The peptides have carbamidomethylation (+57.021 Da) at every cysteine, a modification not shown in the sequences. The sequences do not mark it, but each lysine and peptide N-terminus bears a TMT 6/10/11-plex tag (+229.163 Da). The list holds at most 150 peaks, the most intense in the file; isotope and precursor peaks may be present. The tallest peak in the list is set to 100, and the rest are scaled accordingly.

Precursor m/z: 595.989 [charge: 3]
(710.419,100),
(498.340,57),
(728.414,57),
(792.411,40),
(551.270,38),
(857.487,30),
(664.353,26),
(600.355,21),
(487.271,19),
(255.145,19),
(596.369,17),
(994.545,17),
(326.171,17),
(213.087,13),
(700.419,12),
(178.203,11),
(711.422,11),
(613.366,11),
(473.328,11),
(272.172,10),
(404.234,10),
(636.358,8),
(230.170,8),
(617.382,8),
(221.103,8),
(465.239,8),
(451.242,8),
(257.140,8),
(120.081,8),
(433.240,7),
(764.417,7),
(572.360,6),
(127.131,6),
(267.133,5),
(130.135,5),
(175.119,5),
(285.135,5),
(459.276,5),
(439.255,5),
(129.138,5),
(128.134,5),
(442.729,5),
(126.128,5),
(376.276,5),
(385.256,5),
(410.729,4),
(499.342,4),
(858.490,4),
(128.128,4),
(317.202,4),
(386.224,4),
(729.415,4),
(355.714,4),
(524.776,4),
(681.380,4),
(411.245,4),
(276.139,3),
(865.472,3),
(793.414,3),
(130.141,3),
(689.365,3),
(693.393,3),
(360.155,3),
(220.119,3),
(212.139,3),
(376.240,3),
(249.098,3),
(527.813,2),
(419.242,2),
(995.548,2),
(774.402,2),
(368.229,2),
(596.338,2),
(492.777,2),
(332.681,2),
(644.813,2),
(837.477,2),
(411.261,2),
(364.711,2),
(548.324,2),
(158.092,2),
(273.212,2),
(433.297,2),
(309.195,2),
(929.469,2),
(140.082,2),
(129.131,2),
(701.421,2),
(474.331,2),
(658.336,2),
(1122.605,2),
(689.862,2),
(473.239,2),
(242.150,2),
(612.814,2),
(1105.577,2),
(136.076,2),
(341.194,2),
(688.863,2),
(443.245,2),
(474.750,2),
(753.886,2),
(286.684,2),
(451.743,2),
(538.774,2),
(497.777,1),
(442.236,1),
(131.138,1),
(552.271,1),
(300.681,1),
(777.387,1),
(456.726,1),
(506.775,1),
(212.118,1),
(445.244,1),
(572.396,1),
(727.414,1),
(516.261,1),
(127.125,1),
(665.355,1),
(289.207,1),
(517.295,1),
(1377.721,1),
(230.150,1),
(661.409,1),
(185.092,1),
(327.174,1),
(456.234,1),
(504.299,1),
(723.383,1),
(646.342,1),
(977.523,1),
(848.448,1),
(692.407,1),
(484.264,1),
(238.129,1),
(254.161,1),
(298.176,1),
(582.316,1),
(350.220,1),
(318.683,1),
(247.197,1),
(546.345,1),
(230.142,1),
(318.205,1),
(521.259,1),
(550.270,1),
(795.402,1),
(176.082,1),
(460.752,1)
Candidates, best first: {"SSM[+15.9949]LQHFPDILPR": 0.99}
Modifications: oxidation on M3
Calculated mass: 1784.9446 Da
Matched intensity: 75%
Backbone bonds with an ion: 12 of 12
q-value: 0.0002
Species: Mus musculus
Observed mass: 1784.945 Da
Ion assignments: 175.119 is y1; 272.172 is y2; 385.256 is y3; 498.340 is y4; 613.366 is y5; 710.419 is y6; 355.714 is y6^2; 857.487 is y7; 994.545 is y8; 497.777 is y8^2; 1122.605 is y9; 317.202 is b1; 404.234 is b2; 551.270 is b3; 664.353 is b4; 792.411 is b5; 929.469 is b6; 465.239 is b6^2; 538.774 is b7^2; 644.813 is b9^2; 158.092 is y1-17; 254.161 is y2-18; 255.145 is y2-17; 368.229 is y3-17; 692.407 is y6-18; 693.393 is y6-17; 977.523 is y8-17; 1105.577 is y9-17; 386.224 is b2-18; 487.271 is b3-64; 600.355 is b4-64; 646.342 is b4-18; 728.414 is b5-64; 774.402 is b5-18; 865.472 is b6-64; 456.234 is b6-18^2; 456.726 is b6-17^2; 289.207 is a1; 376.240 is a2; 636.358 is a4; 764.417 is a5; 185.092 is int. PD-28; 213.087 is int. PD; 242.150 is int. LQ; 257.140 is int. HF-28; 285.135 is int. HF; 326.171 is int. PDI; 360.155 is int. FPD; 439.255 is int. PDIL; 473.239 is int. FPDI; 120.081 is immonium F; 230.170 is whole tag; 126.128 is reporter ion; 127.125 is reporter ion; 127.131 is reporter ion; 128.128 is reporter ion; 128.134 is reporter ion; 129.131 is reporter ion; 129.138 is reporter ion; 130.135 is reporter ion; 130.141 is reporter ion; 131.138 is reporter ion; 318.205 is b1 13C; 327.174 is int. PDI 13C; 499.342 is y4 13C; 552.271 is b3 13C; 665.355 is b4 13C; 711.422 is y6 13C; 729.415 is b5-64 13C; 793.414 is b5 13C; 858.490 is y7 13C; 995.548 is y8 13C

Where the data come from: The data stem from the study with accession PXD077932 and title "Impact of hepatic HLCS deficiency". The sample comes from Mus musculus. Digestion of the proteins employed trypsin. The measurements used Orbitrap Fusion Lumos as the mass spectrometer and HCD for fragmentation.